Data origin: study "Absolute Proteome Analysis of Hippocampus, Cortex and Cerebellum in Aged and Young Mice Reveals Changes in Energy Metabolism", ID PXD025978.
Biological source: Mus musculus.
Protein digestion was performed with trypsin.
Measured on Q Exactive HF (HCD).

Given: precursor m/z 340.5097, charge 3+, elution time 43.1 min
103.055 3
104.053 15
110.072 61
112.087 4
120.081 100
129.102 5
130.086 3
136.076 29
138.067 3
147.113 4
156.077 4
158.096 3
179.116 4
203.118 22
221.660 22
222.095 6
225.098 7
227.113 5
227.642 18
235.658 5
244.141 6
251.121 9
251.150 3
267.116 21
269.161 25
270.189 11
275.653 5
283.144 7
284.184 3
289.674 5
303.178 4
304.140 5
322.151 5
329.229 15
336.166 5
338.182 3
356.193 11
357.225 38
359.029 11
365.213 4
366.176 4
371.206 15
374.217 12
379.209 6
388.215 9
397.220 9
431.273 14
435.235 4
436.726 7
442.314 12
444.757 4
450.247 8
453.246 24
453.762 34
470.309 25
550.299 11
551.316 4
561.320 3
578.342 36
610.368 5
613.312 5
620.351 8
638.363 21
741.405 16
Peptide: FMYFQRK [99%]
Mass error: +1.4 ppm | Bonds covered: 5 of 6 | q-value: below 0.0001 | Protein match: Cytoplasmic FMR1-interacting protein 2 (Cyfip2, Q5SQX6) | Protein positions: 125-131 | Species: Mus musculus
Fragment annotation: 104.053: immonium M, 112.087: immonium R-NH3, 120.081: immonium F, 129.102: y1-H2O, 130.086: y1-NH3, 136.076: immonium Y, 147.113: y1, 251.121: a2, 289.674: y4++, 371.206: y5++, 431.273: y3, 436.726: y6++, 561.320: y4-NH3, 578.342: y4, 741.405: y5
Another precursor seems to contribute: LSRLPPSHL (3+, m/z 340.54): 269.161: y2, 356.193: y3, 357.225: b3, 453.246: y4, 470.309: b4, 550.299: y5